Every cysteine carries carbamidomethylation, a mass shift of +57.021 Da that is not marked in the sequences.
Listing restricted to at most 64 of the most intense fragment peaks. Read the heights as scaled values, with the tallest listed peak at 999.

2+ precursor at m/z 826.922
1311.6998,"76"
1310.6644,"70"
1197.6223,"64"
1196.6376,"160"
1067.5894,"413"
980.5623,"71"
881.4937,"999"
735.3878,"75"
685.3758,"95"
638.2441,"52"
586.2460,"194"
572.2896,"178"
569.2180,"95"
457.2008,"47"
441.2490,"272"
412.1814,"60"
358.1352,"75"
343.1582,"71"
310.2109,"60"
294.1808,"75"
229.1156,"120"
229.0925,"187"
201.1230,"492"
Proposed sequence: DINNESVPVLMFFK [0.99]
Chemical formula: C76H117N17O22S; Calculated monoisotopic mass: 1651.8280 Da; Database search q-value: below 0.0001; Protein match: Translationally-controlled tumor protein homolog (NEZAVI_LOCUS6380, A0A9P0ME22); Precursor neutral mass: 1651.829 Da; Order not shown by the fragments: D1-I2, P8-V9, F13-K14
Fragment ions:
- y2, 294.1808
- y3, 441.2490
- y4, 572.2896
- y5, 685.3758
- y7, 881.4937
- y8, 980.5623
- y9, 1067.5894
- y10, 1196.6376
- b2, 229.1156
- b3, 343.1582
- b4, 457.2008
- b5, 586.2460
- b5-NH3, 569.2180
- a2, 201.1230
- internal NN, 229.0925
- internal PVL, 310.2109
- internal NNE, 358.1352
- internal PVLMFF, 735.3878

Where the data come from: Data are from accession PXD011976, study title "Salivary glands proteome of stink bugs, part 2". Sample: Nezara viridula. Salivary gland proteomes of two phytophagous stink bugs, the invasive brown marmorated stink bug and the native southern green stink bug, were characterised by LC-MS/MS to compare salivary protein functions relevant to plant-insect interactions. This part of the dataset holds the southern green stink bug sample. Recorded for this sample: material: salivary glands; sex and stage: mature female; extract: soluble protein extract, trypsin digest. The protein sample was treated with trypsin for digestion. Instrument used: Q Exactive Plus.